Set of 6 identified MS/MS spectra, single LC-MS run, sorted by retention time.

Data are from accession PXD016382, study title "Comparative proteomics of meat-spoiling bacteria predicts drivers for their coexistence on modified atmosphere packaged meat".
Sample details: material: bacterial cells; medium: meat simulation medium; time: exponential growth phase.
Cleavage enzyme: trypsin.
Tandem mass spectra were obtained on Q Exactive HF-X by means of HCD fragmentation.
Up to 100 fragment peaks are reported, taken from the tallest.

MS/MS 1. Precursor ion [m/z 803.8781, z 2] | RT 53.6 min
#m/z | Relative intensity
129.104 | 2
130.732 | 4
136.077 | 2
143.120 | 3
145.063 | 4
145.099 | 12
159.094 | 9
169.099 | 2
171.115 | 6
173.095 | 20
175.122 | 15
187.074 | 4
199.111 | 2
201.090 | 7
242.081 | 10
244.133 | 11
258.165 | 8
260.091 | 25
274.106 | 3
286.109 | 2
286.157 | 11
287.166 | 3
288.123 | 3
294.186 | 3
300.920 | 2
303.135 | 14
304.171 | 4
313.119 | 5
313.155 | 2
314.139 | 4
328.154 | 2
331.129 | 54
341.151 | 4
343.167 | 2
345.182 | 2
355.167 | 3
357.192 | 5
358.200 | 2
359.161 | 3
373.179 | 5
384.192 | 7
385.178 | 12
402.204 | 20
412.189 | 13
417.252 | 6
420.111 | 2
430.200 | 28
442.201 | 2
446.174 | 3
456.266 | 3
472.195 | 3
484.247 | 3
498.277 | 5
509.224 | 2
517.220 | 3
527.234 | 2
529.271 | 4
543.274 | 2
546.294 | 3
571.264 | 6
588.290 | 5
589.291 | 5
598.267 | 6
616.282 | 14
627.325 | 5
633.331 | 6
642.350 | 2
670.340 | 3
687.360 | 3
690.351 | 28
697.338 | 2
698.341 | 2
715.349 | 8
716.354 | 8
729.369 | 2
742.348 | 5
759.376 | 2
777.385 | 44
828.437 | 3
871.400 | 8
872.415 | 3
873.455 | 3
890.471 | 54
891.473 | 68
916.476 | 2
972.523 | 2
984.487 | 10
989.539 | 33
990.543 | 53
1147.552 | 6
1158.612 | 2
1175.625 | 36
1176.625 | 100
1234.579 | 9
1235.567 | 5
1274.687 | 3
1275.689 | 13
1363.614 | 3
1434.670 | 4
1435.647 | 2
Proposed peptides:
1. TAAESYLEDEGFFK | 0.90
Assigned peaks: 129.104 -> y1-H2O, 136.077 -> Imm-Y, 145.099 -> a2, 173.095 -> b2, 244.133 -> b3, 294.186 -> y2, 345.182 -> a4, 355.167 -> b4-H2O, 373.179 -> b4, 442.201 -> b5-H2O, 498.277 -> y4, 627.325 -> y5, 742.348 -> y6, 871.400 -> y7, 984.487 -> y8, 1147.552 -> y9, 1234.579 -> y10, 1363.614 -> y11, 1434.670 -> y12
Probable co-eluting peptide: GSDAVWVLSGSEIER, charge 2, m/z 802.91; its peaks: 145.063 -> b2, 175.122 -> y1, 260.091 -> b3, 331.129 -> b4, 417.252 -> y3, 430.200 -> b5, 546.294 -> y4, 616.282 -> b6, 633.331 -> y5, 690.351 -> y6, 715.349 -> b7, 777.385 -> y7, 828.437 -> b8, 890.471 -> y8, 989.539 -> y9, 1175.625 -> y10, 1274.687 -> y11

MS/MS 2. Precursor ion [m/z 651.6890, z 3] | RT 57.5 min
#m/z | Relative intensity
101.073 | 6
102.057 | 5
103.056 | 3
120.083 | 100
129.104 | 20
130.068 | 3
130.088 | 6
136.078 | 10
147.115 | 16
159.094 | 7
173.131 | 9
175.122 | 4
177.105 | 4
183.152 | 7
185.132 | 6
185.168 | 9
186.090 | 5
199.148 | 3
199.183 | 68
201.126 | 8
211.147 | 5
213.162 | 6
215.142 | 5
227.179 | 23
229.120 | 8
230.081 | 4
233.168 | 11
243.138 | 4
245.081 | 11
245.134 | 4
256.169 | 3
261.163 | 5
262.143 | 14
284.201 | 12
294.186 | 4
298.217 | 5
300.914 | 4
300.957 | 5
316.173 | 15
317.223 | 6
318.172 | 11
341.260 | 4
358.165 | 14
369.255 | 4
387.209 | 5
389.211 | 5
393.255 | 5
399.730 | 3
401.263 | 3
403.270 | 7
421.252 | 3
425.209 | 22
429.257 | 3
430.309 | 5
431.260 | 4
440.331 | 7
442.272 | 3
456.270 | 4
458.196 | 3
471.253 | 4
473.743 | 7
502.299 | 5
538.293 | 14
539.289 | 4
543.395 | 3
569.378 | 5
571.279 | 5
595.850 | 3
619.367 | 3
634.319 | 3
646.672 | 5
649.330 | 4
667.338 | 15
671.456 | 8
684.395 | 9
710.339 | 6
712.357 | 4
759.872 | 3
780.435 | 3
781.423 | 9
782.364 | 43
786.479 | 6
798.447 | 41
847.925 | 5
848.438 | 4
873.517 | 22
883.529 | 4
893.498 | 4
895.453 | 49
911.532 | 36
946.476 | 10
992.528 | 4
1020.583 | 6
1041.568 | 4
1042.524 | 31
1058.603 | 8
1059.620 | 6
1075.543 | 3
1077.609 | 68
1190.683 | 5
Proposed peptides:
1. KVLVEDNLFLDELYDK | 0.99
Assigned peaks: 102.057 -> Imm-E, 120.083 -> Imm-F, 129.104 -> y1-H2O, 130.088 -> y1-NH3, 136.078 -> Imm-Y, 147.115 -> y1, 185.168 -> int VL-CO, 201.126 -> int VE-CO, 211.147 -> b2-NH3, 213.162 -> int VL, 215.142 -> int EL-CO, 229.120 -> int VE, 230.081 -> int DN, 233.168 -> int LF-CO, 243.138 -> int EL, 245.081 -> int ED, 261.163 -> int LF, 262.143 -> y2, 341.260 -> b3, 358.165 -> int LDE, 399.730 -> b7(2+), 425.209 -> y3, 440.331 -> b4, 456.270 -> b8(2+), 458.196 -> int VEDN, 471.253 -> int LDEL, 538.293 -> y4, 569.378 -> b5, 649.330 -> y5-H2O, 667.338 -> y5, 684.395 -> b6, 780.435 -> b7-H2O, 781.423 -> b7-NH3, 782.364 -> y6, 798.447 -> b7, 895.453 -> y7, 911.532 -> b8, 1041.568 -> b9-NH3, 1042.524 -> y8, 1058.603 -> b9
Probable co-eluting peptide: IIGFSDGAIIGIK, charge 2, m/z 652.39; its peaks: 227.179 -> b2, 284.201 -> b3, 317.223 -> y3, 430.309 -> y4, 543.395 -> y5, 671.456 -> y7, 786.479 -> y8, 873.517 -> y9, 1020.583 -> y10, 1077.609 -> y11

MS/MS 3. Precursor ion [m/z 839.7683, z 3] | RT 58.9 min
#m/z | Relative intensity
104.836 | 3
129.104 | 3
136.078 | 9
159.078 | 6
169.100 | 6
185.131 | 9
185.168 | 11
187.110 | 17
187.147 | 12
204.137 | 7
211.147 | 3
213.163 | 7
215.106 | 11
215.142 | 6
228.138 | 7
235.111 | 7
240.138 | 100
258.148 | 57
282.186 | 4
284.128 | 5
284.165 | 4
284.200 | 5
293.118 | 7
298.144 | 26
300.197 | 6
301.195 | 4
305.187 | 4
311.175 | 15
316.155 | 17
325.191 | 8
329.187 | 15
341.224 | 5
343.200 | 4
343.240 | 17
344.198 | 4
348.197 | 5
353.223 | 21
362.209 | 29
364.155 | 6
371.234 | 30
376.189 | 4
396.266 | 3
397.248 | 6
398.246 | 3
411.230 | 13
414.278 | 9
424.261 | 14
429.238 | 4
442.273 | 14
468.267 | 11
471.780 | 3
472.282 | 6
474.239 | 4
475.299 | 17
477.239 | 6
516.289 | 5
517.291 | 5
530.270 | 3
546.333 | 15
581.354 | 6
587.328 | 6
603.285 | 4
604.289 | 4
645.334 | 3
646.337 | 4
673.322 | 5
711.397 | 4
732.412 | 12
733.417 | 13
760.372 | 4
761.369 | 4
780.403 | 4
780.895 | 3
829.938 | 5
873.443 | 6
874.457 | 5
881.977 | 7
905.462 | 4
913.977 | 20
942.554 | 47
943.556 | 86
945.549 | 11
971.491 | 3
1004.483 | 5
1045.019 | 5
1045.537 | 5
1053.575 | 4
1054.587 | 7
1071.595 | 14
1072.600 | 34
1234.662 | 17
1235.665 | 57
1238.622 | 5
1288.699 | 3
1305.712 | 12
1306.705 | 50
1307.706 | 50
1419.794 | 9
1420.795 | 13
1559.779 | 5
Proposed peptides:
1. DVTIFDPAVGTGNLLMTVHNQM(ox)K | 0.85
2. another sequence or form | 0.15
Assigned peaks: 129.104 -> y1-H2O, 187.110 -> a2, 215.106 -> b2, 298.144 -> b3-H2O, 316.155 -> b3, 411.230 -> b4-H2O, 429.238 -> b4, 673.322 -> y5, 780.403 -> y14(2+), 829.938 -> y15(2+), 873.443 -> y7, 881.977 -> y17-CH4SO(2+), 905.462 -> y17-NH3(2+), 913.977 -> y17(2+), 971.491 -> y18(2+), 1004.483 -> y8, 1045.019 -> y19(2+), 1559.779 -> y14
Probable co-eluting peptide: ASVIAYEPIWAIGTGK, charge 2, m/z 838.47; its peaks: 159.078 -> b2, 204.137 -> y2, 258.148 -> b3, 305.187 -> y3, 362.209 -> y4, 371.234 -> b4, 442.273 -> b5, 546.333 -> y6, 732.412 -> y7, 942.554 -> y9, 1071.595 -> y10, 1234.662 -> y11

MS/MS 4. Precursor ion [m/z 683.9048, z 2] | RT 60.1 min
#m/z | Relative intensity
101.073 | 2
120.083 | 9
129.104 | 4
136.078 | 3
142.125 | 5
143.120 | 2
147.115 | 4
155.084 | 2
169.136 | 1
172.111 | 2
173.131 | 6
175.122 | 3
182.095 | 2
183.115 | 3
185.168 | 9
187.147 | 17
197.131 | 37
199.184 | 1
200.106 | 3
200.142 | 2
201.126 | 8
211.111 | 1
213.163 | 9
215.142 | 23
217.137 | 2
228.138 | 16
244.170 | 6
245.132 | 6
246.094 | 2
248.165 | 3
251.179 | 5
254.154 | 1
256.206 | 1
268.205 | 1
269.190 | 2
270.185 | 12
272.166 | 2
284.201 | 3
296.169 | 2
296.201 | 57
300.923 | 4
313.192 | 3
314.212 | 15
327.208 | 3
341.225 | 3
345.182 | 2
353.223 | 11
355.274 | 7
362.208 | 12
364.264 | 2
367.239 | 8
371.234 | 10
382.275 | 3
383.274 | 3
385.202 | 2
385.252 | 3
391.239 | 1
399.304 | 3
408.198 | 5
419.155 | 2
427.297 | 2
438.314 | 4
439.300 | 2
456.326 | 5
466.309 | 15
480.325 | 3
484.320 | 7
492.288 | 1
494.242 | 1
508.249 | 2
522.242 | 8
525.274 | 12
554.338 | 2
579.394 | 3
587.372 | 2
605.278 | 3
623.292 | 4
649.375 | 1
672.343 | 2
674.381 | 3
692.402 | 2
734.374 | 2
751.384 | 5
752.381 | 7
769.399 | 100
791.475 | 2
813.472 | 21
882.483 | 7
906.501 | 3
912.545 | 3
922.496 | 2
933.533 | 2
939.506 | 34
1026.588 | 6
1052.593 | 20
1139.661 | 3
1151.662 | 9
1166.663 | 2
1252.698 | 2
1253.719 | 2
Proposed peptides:
1. ITVLGIPFYNTK selected as M+1 | 0.90
Assigned peaks: 120.083 -> Imm-F, 129.104 -> y1-H2O, 136.078 -> Imm-Y, 147.115 -> y1, 173.131 -> int TV-CO, 183.115 -> int TV-H2O, 185.168 -> int VL-CO, 187.147 -> a2, 197.131 -> b2-H2O, 201.126 -> int TV, 213.163 -> int VL, 215.142 -> b2, 217.137 -> int PF-CO, 245.132 -> int PF, 248.165 -> y2, 270.185 -> int VLG, 284.201 -> int LGI, 296.201 -> b3-H2O, 314.212 -> b3, 345.182 -> y3-NH3, 362.208 -> y3, 371.234 -> int TVLG, 383.274 -> int VLGI, 385.202 -> y6(2+), 399.304 -> a4, 408.198 -> int PFY, 427.297 -> b4, 456.326 -> a5, 466.309 -> b5-H2O, 484.320 -> b5, 508.249 -> y4-NH3, 522.242 -> int PFYN, 525.274 -> y4, 579.394 -> b6-H2O, 623.292 -> int PFYNT, 672.343 -> y5, 751.384 -> y6-H2O, 752.381 -> y6-H2O iso1, 769.399 -> y6, 882.483 -> y7, 939.506 -> y8, 1052.593 -> y9, 1151.662 -> y10

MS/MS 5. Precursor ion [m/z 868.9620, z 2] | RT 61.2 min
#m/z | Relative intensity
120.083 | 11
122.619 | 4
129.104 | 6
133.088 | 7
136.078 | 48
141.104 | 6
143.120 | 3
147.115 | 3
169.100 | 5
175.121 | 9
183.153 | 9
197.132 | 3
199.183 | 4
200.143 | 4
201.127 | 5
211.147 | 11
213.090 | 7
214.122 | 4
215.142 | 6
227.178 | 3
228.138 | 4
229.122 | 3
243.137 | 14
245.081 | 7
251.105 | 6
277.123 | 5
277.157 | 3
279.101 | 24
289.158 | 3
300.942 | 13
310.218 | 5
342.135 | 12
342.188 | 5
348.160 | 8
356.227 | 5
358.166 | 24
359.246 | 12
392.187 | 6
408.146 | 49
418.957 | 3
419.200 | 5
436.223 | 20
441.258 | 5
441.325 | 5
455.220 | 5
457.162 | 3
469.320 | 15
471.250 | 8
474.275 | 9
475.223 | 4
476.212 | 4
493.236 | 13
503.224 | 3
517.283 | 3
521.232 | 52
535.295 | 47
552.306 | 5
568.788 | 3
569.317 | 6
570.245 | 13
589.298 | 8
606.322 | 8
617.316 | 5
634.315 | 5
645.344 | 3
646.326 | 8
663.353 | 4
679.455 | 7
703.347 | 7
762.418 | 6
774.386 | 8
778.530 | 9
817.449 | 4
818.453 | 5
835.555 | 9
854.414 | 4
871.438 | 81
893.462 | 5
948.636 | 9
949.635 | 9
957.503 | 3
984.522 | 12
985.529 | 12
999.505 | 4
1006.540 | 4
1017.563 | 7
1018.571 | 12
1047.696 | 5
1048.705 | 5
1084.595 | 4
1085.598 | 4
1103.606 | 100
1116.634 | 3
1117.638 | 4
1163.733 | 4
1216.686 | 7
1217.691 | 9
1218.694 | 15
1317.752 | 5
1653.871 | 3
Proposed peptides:
1. YDELIPLMVQPGSFK | 0.99
Assigned peaks: 120.083 -> Imm-F, 129.104 -> y1-H2O, 136.078 -> Imm-Y, 147.115 -> y1, 251.105 -> a2, 277.157 -> y2-NH3, 279.101 -> b2, 342.188 -> int PLM, 358.166 -> int DEL, 408.146 -> b3, 441.258 -> int PLMV, 471.250 -> int DELI, 493.236 -> a4, 503.224 -> b4-H2O, 517.283 -> y5-H2O, 521.232 -> b4, 535.295 -> y5, 552.306 -> y10(2+), 569.317 -> int PLMVQ, 606.322 -> a5, 634.315 -> b5, 645.344 -> y6-H2O, 646.326 -> y6-NH3, 663.353 -> y6, 762.418 -> y7, 893.462 -> y8, 1085.598 -> y10-H2O, 1103.606 -> y10, 1216.686 -> y11, 1217.691 -> y11 iso1

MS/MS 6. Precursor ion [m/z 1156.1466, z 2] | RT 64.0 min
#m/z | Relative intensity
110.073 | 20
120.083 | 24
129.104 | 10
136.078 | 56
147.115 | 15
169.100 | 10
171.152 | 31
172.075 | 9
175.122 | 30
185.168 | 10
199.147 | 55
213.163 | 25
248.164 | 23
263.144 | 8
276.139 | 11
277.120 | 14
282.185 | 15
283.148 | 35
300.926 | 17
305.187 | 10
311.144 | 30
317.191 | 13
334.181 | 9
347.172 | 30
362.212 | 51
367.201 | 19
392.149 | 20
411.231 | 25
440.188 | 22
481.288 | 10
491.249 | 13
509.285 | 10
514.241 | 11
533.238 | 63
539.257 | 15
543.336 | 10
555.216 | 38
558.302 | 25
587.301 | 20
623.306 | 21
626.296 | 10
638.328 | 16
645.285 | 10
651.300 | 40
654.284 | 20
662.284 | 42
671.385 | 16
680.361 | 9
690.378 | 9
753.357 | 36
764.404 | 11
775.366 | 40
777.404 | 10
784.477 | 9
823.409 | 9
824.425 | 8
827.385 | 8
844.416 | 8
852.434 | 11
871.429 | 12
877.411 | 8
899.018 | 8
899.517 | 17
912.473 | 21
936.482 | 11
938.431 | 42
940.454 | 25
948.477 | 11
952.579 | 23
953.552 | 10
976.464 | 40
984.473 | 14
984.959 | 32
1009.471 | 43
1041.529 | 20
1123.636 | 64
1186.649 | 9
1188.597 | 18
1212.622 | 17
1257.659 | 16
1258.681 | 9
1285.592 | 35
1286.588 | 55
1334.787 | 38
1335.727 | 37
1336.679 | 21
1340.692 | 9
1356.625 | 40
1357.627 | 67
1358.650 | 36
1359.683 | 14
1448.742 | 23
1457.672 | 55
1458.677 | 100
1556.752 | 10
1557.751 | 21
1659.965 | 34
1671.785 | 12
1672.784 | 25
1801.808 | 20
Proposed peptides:
1. QIAAMHPEVPLATPALLFYTK | 0.90
Assigned peaks: 110.073 -> Imm-H, 120.083 -> Imm-F, 129.104 -> y1-H2O, 136.078 -> Imm-Y, 147.115 -> y1, 248.164 -> y2, 367.201 -> b4-NH3, 411.231 -> y3, 558.302 -> y4, 671.385 -> y5, 680.361 -> b13(2+), 784.477 -> y6, 899.018 -> y16(2+), 899.517 -> y16(2+) iso1, 1258.681 -> b12, 1334.787 -> y12, 1659.965 -> y15
Probable co-eluting peptide: VVYFEDVTAEFAYLEGEGDR, charge 2, m/z 1155.04; its peaks: 175.122 -> y1, 199.147 -> b2, 347.172 -> y3, 362.212 -> b3, 509.285 -> b4, 533.238 -> y5, 638.328 -> b5, 662.284 -> y6, 753.357 -> b6, 775.366 -> y7, 938.431 -> y8, 1009.471 -> y9, 1285.592 -> y11, 1356.625 -> y12, 1457.672 -> y13, 1556.752 -> y14, 1671.785 -> y15